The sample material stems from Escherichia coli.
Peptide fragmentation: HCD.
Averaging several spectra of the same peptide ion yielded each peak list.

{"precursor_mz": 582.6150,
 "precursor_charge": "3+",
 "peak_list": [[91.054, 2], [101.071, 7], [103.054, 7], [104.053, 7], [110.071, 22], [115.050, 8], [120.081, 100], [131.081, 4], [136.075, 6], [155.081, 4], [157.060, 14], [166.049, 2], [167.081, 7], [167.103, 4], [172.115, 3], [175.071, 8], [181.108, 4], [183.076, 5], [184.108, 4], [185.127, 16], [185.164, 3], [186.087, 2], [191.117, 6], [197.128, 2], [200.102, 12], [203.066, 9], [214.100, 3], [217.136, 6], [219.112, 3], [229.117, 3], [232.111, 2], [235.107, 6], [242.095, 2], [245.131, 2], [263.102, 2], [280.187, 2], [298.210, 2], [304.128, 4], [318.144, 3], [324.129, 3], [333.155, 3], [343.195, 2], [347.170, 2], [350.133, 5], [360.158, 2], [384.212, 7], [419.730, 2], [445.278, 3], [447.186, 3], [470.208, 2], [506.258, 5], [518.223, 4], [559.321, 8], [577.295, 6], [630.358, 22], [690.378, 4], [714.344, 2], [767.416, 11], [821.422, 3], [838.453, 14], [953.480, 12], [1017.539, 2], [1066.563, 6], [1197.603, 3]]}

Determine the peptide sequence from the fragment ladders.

The precursor at m/z 582.6150 with charge 3+ has a neutral mass of 1744.823 Da.

The y ions, taken from the C-terminus, build up from water plus a proton (19.018):
y1 185.127: +166.109 = R(+10.01)
y2 298.210: +113.083 = L/I
y3 445.278: +147.068 = F
y4 559.321: +114.043 = N
y5 630.358: +71.037 = A
y6 767.416: +137.058 = H
y7 838.453: +71.037 = A
y8 953.480: +115.027 = D
y9 1066.563: +113.083 = L/I
y10 1197.603: +131.040 = M
Whole peptide (MH+) minus the last y ion: 548.23 = a gap, not read here

Here is the b series, read from the N-terminus and starting from a proton (1.007):
b2 203.066: +202.059 = maybe A + M, or C + V, or D + S; order not shown
b3 350.133: +147.067 = F

Across the two ladders, b 350.133 to the complement of y 1197.603: 199.10 = maybe A + Q; order not shown

These singly charged ions give only part of the sequence: [gap 202.059]F[gap 199.10]MLDAHANFLR(+10). L stands for leucine or isoleucine, which have the same mass.

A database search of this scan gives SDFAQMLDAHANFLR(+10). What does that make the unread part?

202.059: SD, 202.059 by calculation
199.10: AQ, 199.096 by calculation
Total: 1744.823 Da calculated, 1744.823 Da from the precursor.

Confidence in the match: 99%
Matched peaks: {"185.127": "y1", "298.210": "y2", "445.278": "y3", "559.321": "y4", "630.358": "y5", "767.416": "y6", "384.212": "y6^2", "838.453": "y7", "419.730": "y7^2", "953.480": "y8", "1066.563": "y9", "1197.603": "y10", "203.066": "b2", "350.133": "b3", "821.422": "y7-NH3", "175.071": "a2", "186.087": "internal AN", "191.117": "internal FA-CO", "200.102": "internal AQ", "217.136": "internal ML-CO", "219.112": "internal FA", "229.117": "internal LD", "235.107": "internal DF-CO", "245.131": "internal ML", "263.102": "internal DF", "324.129": "internal DAH", "333.155": "internal ANF", "347.170": "internal FAQ", "360.158": "internal MLD", "470.208": "internal HANF", "101.071": "Q immonium", "104.053": "M immonium", "110.071": "H immonium", "120.081": "F immonium"}